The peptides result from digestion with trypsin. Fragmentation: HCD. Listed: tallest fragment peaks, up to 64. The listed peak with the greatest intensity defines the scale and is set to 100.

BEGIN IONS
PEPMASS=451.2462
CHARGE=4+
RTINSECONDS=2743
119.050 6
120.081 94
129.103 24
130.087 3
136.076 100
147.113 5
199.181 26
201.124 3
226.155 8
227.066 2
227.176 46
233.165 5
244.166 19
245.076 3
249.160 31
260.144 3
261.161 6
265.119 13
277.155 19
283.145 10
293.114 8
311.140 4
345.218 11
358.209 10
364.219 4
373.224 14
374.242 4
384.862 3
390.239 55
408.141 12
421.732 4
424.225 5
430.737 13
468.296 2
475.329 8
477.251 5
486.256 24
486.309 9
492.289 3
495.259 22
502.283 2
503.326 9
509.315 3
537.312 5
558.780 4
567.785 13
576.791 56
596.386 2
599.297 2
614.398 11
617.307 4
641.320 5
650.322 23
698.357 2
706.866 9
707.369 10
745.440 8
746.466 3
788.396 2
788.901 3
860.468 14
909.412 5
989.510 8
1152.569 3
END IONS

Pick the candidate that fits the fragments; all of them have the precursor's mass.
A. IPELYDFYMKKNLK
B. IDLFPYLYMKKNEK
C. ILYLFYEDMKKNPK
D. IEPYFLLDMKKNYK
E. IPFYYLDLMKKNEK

C; ILYLFYEDMKKNPK. b and y ions that find a matching peak: 2 for A, 1 for B, 20 for C, 3 for D and 2 for E.

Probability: 99%
Fragment matches:
mz,ion
120.081,imm. F
129.103,y1-H2O+
130.087,y1-NH3+
136.076,imm. Y
147.113,y1+
199.181,a2+
226.155,y2-H2O+
227.066,internal ED-H2O
227.176,b2+
233.165,internal LF-CO
244.166,y2+
245.076,internal ED
249.160,internal LY-CO
260.144,internal MK
261.161,internal LF
265.119,internal YE-CO
277.155,internal LY
283.145,internal FY-CO
293.114,internal YE
311.140,internal FY
358.209,y3+
373.224,y6++
384.862,y9+++
390.239,b3+
408.141,internal YED
421.732,y7-H2O++
424.225,internal YLF
430.737,y7++
468.296,y4-H2O+
475.329,a4+
486.256,y8-H2O++
486.309,y4+
495.259,y8++
502.283,internal MKKN
503.326,b4+
537.312,internal LYLF
567.785,y9-H2O++
576.791,y9++
614.398,y5+
641.320,y10-H2O++
650.322,y10++
698.357,y11-NH3++
706.866,y11++
707.369,y11++ isotope
745.440,y6+
788.396,y12++
788.901,y12++ isotope
860.468,y7+
989.510,y8+
1152.569,y9+